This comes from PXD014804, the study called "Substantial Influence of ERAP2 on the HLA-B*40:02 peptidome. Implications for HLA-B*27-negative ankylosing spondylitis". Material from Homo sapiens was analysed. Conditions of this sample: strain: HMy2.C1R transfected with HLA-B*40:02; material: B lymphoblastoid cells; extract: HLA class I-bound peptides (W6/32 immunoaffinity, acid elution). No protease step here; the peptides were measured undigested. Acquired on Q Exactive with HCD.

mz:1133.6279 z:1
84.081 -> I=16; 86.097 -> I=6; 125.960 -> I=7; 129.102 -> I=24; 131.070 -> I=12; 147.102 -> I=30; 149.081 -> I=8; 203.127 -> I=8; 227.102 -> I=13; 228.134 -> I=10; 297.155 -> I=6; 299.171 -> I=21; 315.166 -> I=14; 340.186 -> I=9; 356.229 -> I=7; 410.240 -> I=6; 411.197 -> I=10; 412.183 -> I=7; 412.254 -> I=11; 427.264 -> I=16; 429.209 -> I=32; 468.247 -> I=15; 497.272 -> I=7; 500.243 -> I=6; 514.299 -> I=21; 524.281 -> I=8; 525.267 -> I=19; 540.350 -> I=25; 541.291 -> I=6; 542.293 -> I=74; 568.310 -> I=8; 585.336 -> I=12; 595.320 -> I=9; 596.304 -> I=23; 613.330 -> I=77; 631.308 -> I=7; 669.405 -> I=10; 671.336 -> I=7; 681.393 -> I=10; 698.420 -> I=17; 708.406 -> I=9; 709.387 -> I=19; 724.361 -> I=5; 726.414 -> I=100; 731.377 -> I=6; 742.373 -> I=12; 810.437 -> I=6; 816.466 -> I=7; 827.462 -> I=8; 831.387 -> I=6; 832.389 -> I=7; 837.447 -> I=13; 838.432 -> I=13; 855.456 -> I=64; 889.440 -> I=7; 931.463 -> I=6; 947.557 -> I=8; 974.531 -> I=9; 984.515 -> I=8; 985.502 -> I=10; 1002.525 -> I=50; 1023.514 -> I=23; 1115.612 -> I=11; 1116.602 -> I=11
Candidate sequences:
#1 GEKNIAIEFL (fairly confident, 90%)
Modifications: none; Molecular formula: C52H84N12O16; Precursor mass error: +6.9 ppm; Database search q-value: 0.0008; Protein match: Structural maintenance of chromosomes protein 4 (SMC4, Q9NTJ3); Position in protein: 300-309; Taxon: Homo sapiens; Residues the ladder does not order: G1-E2
Assignments:
K-NH3 immonium 84.081
L/I immonium 86.097
internal NI 228.134
internal NIA 299.171
b3 315.166
internal KNI 356.229
internal NIAI 412.254
internal KNIA 427.264
b4 429.209
a5 514.299
b5-H2O 524.281
b5-NH3 525.267
b5 542.293
a6 585.336
b6-H2O 595.320
b6-NH3 596.304
b6 613.330
a7 698.420
b7-H2O 708.406
b7-NH3 709.387
b7 726.414
a8 827.462
b8-H2O 837.447
b8-NH3 838.432
b8 855.456
y8 947.557
a9 974.531
b9-H2O 984.515
b9-NH3 985.502
b9 1002.525
p-H2O 1115.612
p-NH3 1116.602